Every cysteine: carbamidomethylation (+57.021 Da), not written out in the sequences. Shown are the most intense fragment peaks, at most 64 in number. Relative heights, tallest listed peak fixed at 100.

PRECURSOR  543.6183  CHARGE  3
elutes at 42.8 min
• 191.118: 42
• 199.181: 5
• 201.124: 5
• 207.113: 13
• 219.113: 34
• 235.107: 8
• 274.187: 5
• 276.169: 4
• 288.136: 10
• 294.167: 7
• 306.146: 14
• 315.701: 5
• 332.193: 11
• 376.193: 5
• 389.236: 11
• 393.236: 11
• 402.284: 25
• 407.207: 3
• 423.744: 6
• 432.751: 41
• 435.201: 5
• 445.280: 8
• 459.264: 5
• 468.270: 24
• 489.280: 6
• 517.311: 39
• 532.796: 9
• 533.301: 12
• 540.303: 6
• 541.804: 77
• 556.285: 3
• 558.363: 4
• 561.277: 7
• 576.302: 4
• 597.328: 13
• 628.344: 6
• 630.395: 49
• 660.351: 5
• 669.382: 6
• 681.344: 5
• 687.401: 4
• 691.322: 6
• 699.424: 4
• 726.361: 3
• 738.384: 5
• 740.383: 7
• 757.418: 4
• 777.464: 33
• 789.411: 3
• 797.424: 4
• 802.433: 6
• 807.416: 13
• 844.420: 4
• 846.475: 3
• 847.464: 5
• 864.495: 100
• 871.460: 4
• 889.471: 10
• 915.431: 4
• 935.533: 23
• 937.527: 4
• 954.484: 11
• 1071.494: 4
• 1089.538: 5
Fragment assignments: 332.19 [y3 +GQK] | 445.28 [y4 +I] | 558.36 [y5 +L] | 687.40 [y6 +E] | 802.43 [y7 +D] | 889.47 [y8 +S] | 1089.54 [y10 +GE[+14.0157]] | 294.17 [b2 +RH] | 393.24 [b3 +V] | 540.30 [b4 +F] | 597.33 [b5 +G] | 740.38 [b6 +E[+14.0157]] | 1071.49 [b9 +SDE] | 669.38 [y6-18] | 871.46 [y8-18]
Top candidate: RHVFGE[+14.0157]SDELIGQK
Confidence: low
Other candidates: none close
Neutral mass: 1627.833 Da

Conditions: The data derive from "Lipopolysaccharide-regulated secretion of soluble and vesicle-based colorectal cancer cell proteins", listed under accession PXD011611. Species: Homo sapiens. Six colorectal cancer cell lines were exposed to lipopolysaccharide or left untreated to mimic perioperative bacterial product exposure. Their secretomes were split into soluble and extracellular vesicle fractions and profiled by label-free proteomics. Digestion enzyme: trypsin. Fragmentation: HCD; instrument: Q Exactive.